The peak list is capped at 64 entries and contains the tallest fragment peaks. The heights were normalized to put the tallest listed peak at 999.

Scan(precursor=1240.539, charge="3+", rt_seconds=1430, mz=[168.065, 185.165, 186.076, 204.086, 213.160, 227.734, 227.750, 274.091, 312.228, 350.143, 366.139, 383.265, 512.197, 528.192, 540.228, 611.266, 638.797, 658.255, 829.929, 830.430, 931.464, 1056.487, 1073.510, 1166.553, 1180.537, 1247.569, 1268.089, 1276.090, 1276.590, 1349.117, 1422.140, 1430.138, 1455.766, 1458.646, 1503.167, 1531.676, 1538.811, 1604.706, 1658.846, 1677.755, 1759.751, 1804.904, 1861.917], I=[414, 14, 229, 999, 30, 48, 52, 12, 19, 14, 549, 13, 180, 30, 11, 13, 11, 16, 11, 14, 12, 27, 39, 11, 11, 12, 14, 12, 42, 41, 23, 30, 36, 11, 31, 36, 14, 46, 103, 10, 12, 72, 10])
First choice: VLVAPPSEEANTTK, glycosylated (about 2264 Da of glycan, composition uncertain)
Conf.: 90%
Peaks accounted for: 168.07 ox HexNAc-2H2O | 185.17 a2 | 186.08 ox HexNAc-H2O | 204.09 ox HexNAc | 213.16 b2 | 312.23 b3 | 366.14 ox HexHexNAc | 383.27 b4 | 512.20 ox HexHexNAcFuc | 528.19 ox Hex2HexNAc | 540.23 int PPSEE | 611.27 int PPSEEA | 829.93 Y1++ | 830.43 Y1++ isotope | 931.46 Y2++ | 1056.49 y10-NH3 | 1073.51 y10 | 1455.77 Y0 | 1658.85 Y1 | 1804.90 Y1+Fuc | 1861.92 Y2

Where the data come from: Proteolysis: trypsin. Dissociation method: HCD.